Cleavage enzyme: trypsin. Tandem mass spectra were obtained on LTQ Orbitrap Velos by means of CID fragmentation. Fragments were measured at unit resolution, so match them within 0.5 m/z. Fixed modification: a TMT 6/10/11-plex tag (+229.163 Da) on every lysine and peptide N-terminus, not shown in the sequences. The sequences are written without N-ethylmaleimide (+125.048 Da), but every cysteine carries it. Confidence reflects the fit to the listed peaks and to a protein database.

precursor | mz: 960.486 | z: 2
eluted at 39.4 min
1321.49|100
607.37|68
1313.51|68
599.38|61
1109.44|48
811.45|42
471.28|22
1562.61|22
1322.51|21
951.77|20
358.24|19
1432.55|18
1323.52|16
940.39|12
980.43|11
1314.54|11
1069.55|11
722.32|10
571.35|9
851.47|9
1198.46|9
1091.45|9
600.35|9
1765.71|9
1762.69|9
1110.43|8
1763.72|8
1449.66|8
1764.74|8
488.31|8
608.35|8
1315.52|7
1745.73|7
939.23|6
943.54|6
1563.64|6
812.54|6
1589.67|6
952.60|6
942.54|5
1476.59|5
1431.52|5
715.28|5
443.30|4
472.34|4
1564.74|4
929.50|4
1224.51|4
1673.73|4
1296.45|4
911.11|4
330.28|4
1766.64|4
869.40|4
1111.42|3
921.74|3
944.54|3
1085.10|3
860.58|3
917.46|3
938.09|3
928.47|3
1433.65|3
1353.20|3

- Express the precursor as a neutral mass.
  That works out to 1918.957 Da: (m/z − 1.00728) × 2.

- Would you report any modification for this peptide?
  No modification to report.

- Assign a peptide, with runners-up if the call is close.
  QLQPDEEEDYLGVR (0.99)

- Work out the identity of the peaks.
  330.28 -> a1 | 358.24 -> b1 | 443.30 -> a2 | 471.28 -> b2 | 472.34 -> b2 isotope | 571.35 -> a3 | 599.38 -> b3 | 600.35 -> b3 isotope | 607.37 -> y5 | 608.35 -> y5 isotope | 722.32 -> y6 | 811.45 -> b5 | 812.54 -> b5 isotope | 851.47 -> y7 | 940.39 -> b6 | 951.77 -> p-H2O 2+ | 980.43 -> y8 | 1069.55 -> b7 | 1091.45 -> y9-H2O | 1109.44 -> y9 | 1110.43 -> y9 isotope | 1198.46 -> b8 | 1224.51 -> y10 | 1296.45 -> b9-NH3 | 1313.51 -> b9 | 1314.54 -> b9 isotope | 1321.49 -> y11 | 1322.51 -> y11 isotope | 1431.52 -> y12-H2O | 1432.55 -> y12-NH3 | 1433.65 -> y12-NH3 isotope | 1449.66 -> y12 | 1476.59 -> b10 | 1562.61 -> y13 | 1563.64 -> y13 isotope | 1589.67 -> b11 | 1745.73 -> b13

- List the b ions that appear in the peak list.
  b1, b2, b3, b5, b6, b7, b8, b9, b10, b11 and b13.

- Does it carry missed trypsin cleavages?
  The peptide contains none.